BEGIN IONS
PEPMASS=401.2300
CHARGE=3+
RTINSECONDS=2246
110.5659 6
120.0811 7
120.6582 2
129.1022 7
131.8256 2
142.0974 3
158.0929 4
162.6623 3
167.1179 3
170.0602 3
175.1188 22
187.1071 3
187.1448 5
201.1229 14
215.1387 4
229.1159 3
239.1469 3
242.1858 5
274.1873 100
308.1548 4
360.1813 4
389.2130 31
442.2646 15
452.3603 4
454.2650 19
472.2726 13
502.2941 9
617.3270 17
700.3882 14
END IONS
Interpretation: KLETLDLDVR (prob. 99%)
Modifications: none
Calculated mass: 1200.6714 Da
Bond coverage: 7 of 9
Taxon: Homo sapiens
Precursor neutral mass: 1200.668 Da
Order not shown by the fragments: K1-L2, E3-T4
Peak identities: y1-17 at 158.0929, y1 at 175.1188, TL-28 internal at 187.1448, LD-28 internal at 201.1229, TL internal at 215.1387, LD internal at 229.1159, b2 at 242.1858, y2 at 274.1873, y3 at 389.2130, b4-18 at 454.2650, b4 at 472.2726, y4 at 502.2941, y5 at 617.3270, b6 at 700.3882

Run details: The sample originates from Homo sapiens. Protein cleavage by trypsin. Fragmentation mode: HCD.